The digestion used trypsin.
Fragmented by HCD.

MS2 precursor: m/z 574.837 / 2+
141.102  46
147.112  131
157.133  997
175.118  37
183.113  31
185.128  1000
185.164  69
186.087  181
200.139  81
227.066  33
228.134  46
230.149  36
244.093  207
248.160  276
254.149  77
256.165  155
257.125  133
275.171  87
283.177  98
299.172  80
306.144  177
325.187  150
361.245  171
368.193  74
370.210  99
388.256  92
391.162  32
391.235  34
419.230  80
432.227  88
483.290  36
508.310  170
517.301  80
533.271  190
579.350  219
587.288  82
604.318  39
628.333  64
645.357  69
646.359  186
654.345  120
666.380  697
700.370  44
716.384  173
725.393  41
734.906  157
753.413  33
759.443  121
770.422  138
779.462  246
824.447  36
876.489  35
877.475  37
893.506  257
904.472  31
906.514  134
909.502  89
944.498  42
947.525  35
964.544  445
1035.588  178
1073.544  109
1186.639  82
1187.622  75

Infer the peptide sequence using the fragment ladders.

Precursor m/z = 574.837, charge = 2+, neutral mass = 1147.659 Da.

Reading from the C-terminal end, the y series starts at water plus a proton (19.018):
y1 147.112: +128.094 = K
y2 248.160: +101.048 = T
y3 361.245: +113.085 = L/I
y4 508.310: +147.065 = F
y5 579.350: +71.040 = A
y6 666.380: +87.030 = S
y7 779.462: +113.082 = L/I
y8 893.506: +114.044 = N
y9 964.544: +71.038 = A
y10 1035.588: +71.044 = A
From: last y ion; to: whole peptide (MH+); difference: 113.08 = L/I

b series, read from the N-terminus, starting from a proton (1.007):
b2 185.128: +184.121 = a gap that fits A + L/I (order open)
b3 256.165: +71.037 = A
b4 370.210: +114.045 = N
b5 483.290: +113.080 = L/I

Calculated mass 1147.660 Da; matched peptide LAANLSAFITK. The steps do not tell L from I, so the letters chosen there are not shown by the ladders.

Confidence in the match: 0.99
Fragment ions: 147.112 y1 | 157.133 a2 | 185.128 b2 | 186.087 int(AN) | 200.139 int(NL-28) | 228.134 int(NL) | 230.149 y2-18 | 248.160 y2 | 256.165 b3 | 257.125 int(AAN) | 299.172 int(ANL) | 306.144 int(SAF) | 361.245 y3 | 370.210 b4 | 419.230 int(LSAF) | 483.290 b5 | 508.310 y4 | 579.350 y5 | 666.380 y6 | 770.422 b8-18 | 779.462 y7 | 876.489 y8-17 | 893.506 y8 | 947.525 y9-17 | 964.544 y9 | 1035.588 y10